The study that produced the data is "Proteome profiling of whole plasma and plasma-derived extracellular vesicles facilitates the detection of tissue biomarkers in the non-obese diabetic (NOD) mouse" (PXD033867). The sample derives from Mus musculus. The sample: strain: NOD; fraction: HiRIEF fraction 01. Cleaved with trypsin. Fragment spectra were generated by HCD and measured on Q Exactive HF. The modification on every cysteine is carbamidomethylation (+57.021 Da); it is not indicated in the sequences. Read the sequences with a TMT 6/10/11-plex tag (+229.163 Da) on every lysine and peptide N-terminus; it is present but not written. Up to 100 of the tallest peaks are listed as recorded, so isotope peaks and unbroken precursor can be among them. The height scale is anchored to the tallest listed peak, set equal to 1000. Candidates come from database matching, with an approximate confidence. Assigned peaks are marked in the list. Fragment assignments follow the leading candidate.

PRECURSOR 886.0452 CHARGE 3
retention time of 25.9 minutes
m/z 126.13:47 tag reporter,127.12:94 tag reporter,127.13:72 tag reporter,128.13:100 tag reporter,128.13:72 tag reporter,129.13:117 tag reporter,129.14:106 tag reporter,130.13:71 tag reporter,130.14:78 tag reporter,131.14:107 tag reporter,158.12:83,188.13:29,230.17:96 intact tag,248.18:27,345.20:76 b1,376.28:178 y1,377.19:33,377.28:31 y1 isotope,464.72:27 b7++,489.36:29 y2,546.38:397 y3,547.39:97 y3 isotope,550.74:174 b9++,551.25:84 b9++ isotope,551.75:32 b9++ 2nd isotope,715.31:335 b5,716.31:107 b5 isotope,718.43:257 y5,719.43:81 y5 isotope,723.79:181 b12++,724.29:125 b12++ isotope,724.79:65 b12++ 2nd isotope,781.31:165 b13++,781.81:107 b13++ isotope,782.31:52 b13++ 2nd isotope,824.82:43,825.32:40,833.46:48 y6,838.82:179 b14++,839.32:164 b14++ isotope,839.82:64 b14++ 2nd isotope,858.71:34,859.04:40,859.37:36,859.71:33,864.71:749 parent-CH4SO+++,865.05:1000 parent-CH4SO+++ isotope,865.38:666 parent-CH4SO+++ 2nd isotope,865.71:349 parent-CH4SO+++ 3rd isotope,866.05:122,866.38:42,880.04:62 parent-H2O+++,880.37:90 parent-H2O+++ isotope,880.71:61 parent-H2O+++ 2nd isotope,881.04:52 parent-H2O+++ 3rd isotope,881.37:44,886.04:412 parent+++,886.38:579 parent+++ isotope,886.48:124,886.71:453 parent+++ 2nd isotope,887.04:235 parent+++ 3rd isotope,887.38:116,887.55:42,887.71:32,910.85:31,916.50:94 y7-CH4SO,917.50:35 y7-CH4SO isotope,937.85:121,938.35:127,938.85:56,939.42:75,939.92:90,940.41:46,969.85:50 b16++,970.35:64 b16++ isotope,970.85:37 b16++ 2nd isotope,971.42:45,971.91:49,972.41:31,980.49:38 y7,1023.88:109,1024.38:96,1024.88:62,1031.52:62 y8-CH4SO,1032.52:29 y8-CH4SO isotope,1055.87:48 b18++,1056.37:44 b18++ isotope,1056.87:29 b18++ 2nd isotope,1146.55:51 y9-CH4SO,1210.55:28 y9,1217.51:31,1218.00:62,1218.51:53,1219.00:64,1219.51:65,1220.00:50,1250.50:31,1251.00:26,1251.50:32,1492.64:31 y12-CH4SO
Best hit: DTDGD[Dehydrated]GRGDACDDDM[Oxidation]DGDGIK (good, 85%)
Modifications: dehydration on D5 and oxidation on M15; Elemental formula: C97[13C]8H164N28[15N]2O46S2; Theoretical neutral mass: 2655.1066 Da; Error: +2.7 ppm; Matched intensity: 80%; From protein: Thrombospondin-4 (Thbs4, Q9Z1T2); Neutral mass: 2655.114 Da; Order not fixed by the main ion series: T2-D5, G6-R7, G8-D9, A10-D12, G17-D18